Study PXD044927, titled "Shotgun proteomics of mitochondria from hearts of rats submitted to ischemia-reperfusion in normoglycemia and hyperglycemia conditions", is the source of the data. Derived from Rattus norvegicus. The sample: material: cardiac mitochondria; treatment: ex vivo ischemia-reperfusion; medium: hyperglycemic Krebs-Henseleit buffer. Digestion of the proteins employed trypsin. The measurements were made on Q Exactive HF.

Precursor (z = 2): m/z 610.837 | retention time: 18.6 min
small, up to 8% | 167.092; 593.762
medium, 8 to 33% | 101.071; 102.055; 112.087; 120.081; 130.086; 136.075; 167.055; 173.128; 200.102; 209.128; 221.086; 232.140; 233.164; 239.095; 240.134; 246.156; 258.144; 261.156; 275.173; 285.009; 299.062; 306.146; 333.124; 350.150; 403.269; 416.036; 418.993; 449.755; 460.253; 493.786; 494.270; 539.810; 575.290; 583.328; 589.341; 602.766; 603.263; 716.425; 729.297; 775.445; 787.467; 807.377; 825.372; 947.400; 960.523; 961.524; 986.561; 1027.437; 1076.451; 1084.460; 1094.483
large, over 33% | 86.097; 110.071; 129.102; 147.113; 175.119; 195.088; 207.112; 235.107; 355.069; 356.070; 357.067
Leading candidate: SFAQAAIEKQK - almost certain, 99%
Modifications: none
Theoretical neutral mass: 1219.6561 Da
Intensity explained: 35%
Precursor neutral mass: 1219.659 Da
Stretches of unproven order: S1-F2, A6-E8
Peak assignments: y1 = 147.113; y2 = 275.173; y3 = 403.269; y6 = 716.425; y7 = 787.467; y9 = 986.561; y9 2+ = 493.786; b2 = 235.107; b3 = 306.146; y1-H2O = 129.102; y1-NH3 = 130.086; y2-NH3 = 258.144; y8-NH3 2+ = 449.755; a2 = 207.112; L/I immonium = 86.097; Q immonium = 101.071; E immonium = 102.055; F immonium = 120.081